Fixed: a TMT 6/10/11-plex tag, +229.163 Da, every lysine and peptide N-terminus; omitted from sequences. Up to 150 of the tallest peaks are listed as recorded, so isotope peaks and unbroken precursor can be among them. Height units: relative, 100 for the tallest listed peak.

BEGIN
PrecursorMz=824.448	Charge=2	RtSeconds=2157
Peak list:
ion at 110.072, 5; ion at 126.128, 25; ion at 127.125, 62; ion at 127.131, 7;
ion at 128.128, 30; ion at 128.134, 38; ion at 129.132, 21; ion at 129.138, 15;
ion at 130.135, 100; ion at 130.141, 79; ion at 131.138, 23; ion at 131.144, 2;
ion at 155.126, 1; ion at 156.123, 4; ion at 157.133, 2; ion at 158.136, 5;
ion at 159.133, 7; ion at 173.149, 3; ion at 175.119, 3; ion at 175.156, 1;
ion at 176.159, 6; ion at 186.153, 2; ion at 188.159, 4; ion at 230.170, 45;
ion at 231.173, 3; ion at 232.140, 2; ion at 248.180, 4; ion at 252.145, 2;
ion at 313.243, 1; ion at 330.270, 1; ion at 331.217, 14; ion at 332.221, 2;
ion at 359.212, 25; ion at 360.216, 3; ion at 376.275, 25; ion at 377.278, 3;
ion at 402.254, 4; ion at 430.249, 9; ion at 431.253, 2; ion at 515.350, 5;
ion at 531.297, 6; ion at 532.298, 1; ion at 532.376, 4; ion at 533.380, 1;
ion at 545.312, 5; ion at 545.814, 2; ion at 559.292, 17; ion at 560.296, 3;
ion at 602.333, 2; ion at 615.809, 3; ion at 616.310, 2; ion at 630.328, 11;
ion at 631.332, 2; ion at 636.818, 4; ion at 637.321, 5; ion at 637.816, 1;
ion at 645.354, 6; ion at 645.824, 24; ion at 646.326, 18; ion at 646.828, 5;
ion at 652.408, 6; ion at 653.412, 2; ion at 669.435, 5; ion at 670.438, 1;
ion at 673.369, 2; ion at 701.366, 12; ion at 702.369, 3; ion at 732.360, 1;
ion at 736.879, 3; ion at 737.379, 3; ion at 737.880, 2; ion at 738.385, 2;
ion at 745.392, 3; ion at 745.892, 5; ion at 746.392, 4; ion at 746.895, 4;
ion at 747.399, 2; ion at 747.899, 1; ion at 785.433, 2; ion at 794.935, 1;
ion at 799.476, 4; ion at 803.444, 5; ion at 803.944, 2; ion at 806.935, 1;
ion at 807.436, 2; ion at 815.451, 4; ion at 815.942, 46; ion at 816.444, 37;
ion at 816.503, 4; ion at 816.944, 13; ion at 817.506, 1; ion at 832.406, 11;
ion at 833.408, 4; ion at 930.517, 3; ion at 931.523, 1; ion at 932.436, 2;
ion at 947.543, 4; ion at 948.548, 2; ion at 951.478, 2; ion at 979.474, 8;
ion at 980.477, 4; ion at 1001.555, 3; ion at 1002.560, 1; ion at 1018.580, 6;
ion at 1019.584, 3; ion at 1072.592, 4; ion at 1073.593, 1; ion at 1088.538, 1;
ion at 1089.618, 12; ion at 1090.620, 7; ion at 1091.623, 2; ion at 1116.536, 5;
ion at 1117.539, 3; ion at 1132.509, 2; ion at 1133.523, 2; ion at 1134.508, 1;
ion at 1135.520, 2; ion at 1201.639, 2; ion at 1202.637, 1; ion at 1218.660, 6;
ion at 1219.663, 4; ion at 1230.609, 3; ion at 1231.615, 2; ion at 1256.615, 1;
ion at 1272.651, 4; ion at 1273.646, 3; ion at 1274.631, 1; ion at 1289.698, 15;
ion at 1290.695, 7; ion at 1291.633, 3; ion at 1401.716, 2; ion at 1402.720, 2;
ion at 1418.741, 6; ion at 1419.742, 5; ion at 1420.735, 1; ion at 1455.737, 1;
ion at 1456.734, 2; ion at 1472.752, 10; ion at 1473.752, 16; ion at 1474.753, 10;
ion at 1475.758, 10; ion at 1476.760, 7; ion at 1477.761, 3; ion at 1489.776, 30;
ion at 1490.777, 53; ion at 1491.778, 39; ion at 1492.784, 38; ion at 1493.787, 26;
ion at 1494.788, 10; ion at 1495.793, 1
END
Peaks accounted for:
| m/z | ion |
|---|---|
| 110.07 | imm H |
| 126.13 | tag reporter |
| 127.13 | tag reporter |
| 127.13 | tag reporter |
| 128.13 | tag reporter |
| 128.13 | tag reporter |
| 129.13 | tag reporter |
| 129.14 | tag reporter |
| 130.14 | tag reporter |
| 130.14 | tag reporter |
| 131.14 | tag reporter |
| 131.14 | tag reporter |
| 230.17 | tag ion |
| 231.17 | tag ion isotope |
| 331.22 | a1+ |
| 332.22 | a1+ isotope |
| 359.21 | b1+ |
| 360.22 | b1+ isotope |
| 376.28 | y1+ |
| 377.28 | y1+ isotope |
| 402.25 | a2+ |
| 430.25 | b2+ |
| 431.25 | b2+ isotope |
| 515.35 | y2-NH3+ |
| 531.30 | a3+ |
| 532.30 | a3+ isotope |
| 532.38 | y2+ |
| 533.38 | y2+ isotope |
| 545.31 | y7++ |
| 545.81 | y7++ isotope |
| 559.29 | b3+ |
| 560.30 | b3+ isotope |
| 602.33 | a4+ |
| 630.33 | b4+ |
| 631.33 | b4+ isotope |
| 636.82 | b9++ |
| 637.32 | b9++ isotope |
| 645.35 | y9++ |
| 652.41 | y3-NH3+ |
| 653.41 | y3-NH3+ isotope |
| 669.44 | y3+ |
| 670.44 | y3+ isotope |
| 673.37 | a5+ |
| 701.37 | b5+ |
| 702.37 | b5+ isotope |
| 799.48 | y4-NH3+ |
| 815.45 | p-H2O++ |
| 815.94 | p-NH3++ |
| 816.44 | p-NH3++ isotope |
| 816.50 | y4+ |
| 816.94 | p-NH3++ 2nd isotope |
| 817.51 | y4+ isotope |
| 832.41 | b6+ |
| 833.41 | b6+ isotope |
| 930.52 | y5-NH3+ |
| 931.52 | y5-NH3+ isotope |
| 947.54 | y5+ |
| 948.55 | y5+ isotope |
| 951.48 | a7+ |
| 979.47 | b7+ |
| 980.48 | b7+ isotope |
| 1001.56 | y6-NH3+ |
| 1002.56 | y6-NH3+ isotope |
| 1018.58 | y6+ |
| 1019.58 | y6+ isotope |
| 1072.59 | y7-NH3+ |
| 1073.59 | y7-NH3+ isotope |
| 1088.54 | a8+ |
| 1089.62 | y7+ |
| 1090.62 | y7+ isotope |
| 1091.62 | y7+ 2nd isotope |
| 1116.54 | b8+ |
| 1117.54 | b8+ isotope |
| 1201.64 | y8-NH3+ |
| 1202.64 | y8-NH3+ isotope |
| 1218.66 | y8+ |
| 1219.66 | y8+ isotope |
| 1289.70 | y9+ |
| 1290.70 | y9+ isotope |
Interpretation: EAEAAMFHRK (0.99)
Modifications: only the fixed ones; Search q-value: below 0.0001; Species: Equus caballus

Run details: The sample material stems from Equus caballus. Sample details: strain: Warmblood; material: gluteus medius muscle; mixed groups: myofibrillar myopathy and control horses in one TMT10 set; extract: RIPA buffer protein extract, tryptic peptides. Proteolytic enzyme: trypsin. Mass spectrometer used: Q Exactive HF.